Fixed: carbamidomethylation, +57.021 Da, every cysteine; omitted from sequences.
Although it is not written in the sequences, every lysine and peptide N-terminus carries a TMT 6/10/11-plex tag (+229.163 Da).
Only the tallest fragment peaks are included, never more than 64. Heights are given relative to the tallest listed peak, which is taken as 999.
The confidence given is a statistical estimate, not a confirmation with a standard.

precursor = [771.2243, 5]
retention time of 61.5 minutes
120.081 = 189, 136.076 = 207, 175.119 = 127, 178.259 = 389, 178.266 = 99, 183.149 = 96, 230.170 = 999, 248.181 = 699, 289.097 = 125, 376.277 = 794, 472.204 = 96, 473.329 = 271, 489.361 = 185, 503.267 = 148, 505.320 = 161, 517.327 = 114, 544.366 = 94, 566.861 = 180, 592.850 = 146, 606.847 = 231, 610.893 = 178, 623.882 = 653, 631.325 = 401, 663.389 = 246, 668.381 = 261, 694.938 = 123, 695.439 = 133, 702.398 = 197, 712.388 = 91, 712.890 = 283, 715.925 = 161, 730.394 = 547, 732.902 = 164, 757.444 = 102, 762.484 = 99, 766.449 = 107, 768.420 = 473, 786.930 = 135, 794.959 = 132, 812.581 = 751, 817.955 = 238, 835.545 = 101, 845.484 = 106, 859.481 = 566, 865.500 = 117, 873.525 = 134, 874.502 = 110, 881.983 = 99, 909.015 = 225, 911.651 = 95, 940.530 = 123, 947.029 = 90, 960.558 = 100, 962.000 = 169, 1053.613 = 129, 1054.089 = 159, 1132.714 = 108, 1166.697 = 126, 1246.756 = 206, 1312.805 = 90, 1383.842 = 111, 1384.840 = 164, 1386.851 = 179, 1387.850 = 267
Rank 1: KTFPTVNPSTGEVICQVAEGSKEDVDK
ID confidence: near certain, 98%
Formula: C157[13C]16H283N37[15N]4O54S | Precursor error: +1.4 ppm | Bonds covered: 16 of 26
Annotation: y_1+ = 376.28, y_8++ = 668.38, y_9++ = 732.90, y_10++ = 768.42, y_11++ = 817.96, y_12++ = 881.98, y_13++ = 962.00, y_15+++ = 712.39, b_3+ = 835.55, b_5++ = 517.33, b_6+ = 1132.71, b_6++ = 566.86, b_7+ = 1246.76, b_7++ = 623.88, b_9++ = 715.93, b_10++ = 766.45, b_11++ = 794.96, b_12++ = 859.48, b_13++ = 909.02, b_10-H2O++ = 757.44, int. PSTGE = 472.20, imm(F) = 120.08, intact tag = 230.17

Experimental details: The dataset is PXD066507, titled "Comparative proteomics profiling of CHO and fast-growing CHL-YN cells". Sample from Cricetulus griseus. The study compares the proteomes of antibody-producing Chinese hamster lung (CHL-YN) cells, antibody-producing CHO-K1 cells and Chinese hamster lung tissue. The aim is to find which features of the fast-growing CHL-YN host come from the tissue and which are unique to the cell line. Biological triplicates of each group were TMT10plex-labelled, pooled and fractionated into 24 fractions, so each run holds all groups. Recorded for this sample: tmt channels: CHO-K1-IgG cells, CHL-YN-IgG cells, lung tissue (triplicates); fraction: 12. The peptides come from proteins digested with trypsin. The mass spectrometer used was Orbitrap Fusion Lumos, with HCD as the fragmentation method.